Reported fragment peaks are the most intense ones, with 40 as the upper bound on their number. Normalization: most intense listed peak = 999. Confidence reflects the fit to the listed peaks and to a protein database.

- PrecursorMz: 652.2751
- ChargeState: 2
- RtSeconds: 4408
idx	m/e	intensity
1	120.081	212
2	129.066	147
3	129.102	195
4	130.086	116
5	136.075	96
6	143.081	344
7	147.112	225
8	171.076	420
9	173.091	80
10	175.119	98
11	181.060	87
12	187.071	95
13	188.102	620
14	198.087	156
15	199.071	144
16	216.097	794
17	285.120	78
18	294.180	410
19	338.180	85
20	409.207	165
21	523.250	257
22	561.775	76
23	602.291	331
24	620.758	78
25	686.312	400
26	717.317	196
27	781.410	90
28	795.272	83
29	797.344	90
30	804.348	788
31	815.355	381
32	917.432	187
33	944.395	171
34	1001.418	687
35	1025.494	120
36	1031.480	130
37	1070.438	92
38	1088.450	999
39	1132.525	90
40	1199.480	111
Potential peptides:
- NTSGEEYNDFK	confident, 99%
PTMs: none
Chemical formula: C55H78N14O23
Theoretical neutral mass: 1302.5364 Da
Share of listed intensity explained: 64%
Bonds covered: 9 of 10
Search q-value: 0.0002
Species: Vibrio cholerae
Order not shown by the fragments: N1-T2
Peak annotations: 120.081 [imm. F], 129.102 [y1-H2O], 130.086 [y1-NH3], 136.075 [imm. Y], 147.112 [y1], 187.071 [GE internal], 188.102 [a2], 198.087 [b2-H2O], 199.071 [b2-NH3], 216.097 [b2], 285.120 [b3-H2O], 294.180 [y2], 409.207 [y3], 523.250 [y4], 686.312 [y5], 797.344 [y6-H2O], 815.355 [y6], 944.395 [y7], 1001.418 [y8], 1070.438 [y9-H2O], 1088.450 [y9]

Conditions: The sample was prepared from Vibrio cholerae O1 biovar El Tor str. N16961. Recorded for this sample: material: cell lysate immunoprecipitate; genotype: wild type with SPA-tagged vcdP over-expression plasmid; treatment: anti-FLAG pull-down; medium: LB; time: mid-log phase. Protein digestion was performed with trypsin. Instrument used: Q Exactive Plus. Fragmentation used: HCD.